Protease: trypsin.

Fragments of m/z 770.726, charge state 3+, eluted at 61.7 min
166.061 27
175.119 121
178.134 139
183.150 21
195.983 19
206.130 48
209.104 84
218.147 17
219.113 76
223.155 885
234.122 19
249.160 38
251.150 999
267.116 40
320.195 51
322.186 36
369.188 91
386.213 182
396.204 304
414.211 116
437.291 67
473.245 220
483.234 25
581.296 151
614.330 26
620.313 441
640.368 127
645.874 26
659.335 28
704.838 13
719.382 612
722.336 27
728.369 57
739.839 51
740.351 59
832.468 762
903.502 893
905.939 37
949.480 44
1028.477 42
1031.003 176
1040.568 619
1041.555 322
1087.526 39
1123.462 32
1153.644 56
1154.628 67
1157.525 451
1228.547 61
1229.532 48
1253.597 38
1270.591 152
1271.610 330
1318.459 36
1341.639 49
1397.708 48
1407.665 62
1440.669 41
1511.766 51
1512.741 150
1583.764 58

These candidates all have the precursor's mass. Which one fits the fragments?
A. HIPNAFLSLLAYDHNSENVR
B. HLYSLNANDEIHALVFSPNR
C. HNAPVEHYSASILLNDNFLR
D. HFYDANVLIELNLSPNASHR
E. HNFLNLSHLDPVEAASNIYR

Final answer: B, HLYSLNANDEIHALVFSPNR.

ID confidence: 99%
Fragment annotation: 251.150: b(2); 903.502: y(8); 223.155: a(2); 832.468: y(7); 1040.568: y(9); 719.382: y(6); 1157.525: b(10); 620.313: y(5); 396.204: b(3)-H2O; 473.245: y(4); 386.213: y(3); 1270.591: b(11); 175.119: y(1); 414.211: b(3); 369.188: y(3)-NH3; 209.104: int. HA; 1407.665: b(12); 728.369: b(6); 1153.644: y(10); 1511.766: y(13); 1397.708: y(12); 1028.477: b(9); 1253.597: b(11)-NH3; 322.186: int. IHA; 614.330: b(5); 483.234: b(4)-H2O